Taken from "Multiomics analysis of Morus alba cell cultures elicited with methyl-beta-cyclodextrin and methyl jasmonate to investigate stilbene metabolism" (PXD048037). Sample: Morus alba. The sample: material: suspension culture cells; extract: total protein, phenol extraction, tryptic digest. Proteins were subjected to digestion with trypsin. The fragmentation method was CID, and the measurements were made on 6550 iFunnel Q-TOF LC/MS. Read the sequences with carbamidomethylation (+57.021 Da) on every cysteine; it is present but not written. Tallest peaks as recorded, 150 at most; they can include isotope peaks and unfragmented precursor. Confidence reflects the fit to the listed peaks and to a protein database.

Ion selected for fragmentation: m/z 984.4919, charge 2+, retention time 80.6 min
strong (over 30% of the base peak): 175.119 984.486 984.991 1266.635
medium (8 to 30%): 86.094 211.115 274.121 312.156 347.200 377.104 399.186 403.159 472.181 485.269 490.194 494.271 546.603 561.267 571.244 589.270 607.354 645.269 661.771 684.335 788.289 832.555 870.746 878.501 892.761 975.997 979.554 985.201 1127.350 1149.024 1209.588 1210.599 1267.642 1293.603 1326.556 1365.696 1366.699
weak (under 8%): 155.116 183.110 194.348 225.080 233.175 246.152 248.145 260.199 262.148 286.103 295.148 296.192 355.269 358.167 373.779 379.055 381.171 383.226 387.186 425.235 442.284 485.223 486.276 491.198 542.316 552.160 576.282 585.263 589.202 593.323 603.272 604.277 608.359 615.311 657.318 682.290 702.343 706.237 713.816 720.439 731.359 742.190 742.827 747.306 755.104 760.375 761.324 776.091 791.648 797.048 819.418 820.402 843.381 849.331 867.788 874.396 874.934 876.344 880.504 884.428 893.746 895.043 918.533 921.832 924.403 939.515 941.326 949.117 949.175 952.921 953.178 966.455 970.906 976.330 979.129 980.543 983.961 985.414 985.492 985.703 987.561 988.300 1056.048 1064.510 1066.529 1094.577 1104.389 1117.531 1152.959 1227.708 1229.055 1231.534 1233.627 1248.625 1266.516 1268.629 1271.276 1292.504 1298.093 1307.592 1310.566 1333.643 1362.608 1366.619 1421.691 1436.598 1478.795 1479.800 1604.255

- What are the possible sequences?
  ISECLVGDDTGTILFTAR, very high

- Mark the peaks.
  86.094 immonium L/I, 175.119 y1, 183.110 b2-18, 246.152 y2, 312.156 b3-18, 347.200 y3, 472.181 b4-18, 490.194 b4, 491.198 b4 isotope, 494.271 y4, 585.263 b5-18, 603.272 b5, 604.277 b5 isotope, 607.354 y5, 608.359 y5 isotope, 684.335 b6-18, 702.343 b6, 720.439 y6, 874.396 b8, 878.501 y8, 884.428 y16^2, 979.554 y9, 984.486 prec^2, 984.991 prec^2 isotope, 985.492 prec^2 2nd isotope, 1094.577 y10, 1209.588 y11, 1210.599 y11 isotope, 1248.625 y12-18, 1266.635 y12, 1267.642 y12 isotope, 1365.696 y13, 1366.699 y13 isotope, 1478.795 y14, 1479.800 y14 isotope

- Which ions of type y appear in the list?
  y1, y2, y3, y4, y5, y6, y8, y9, y10, y11, y12, y13, y14 and y16.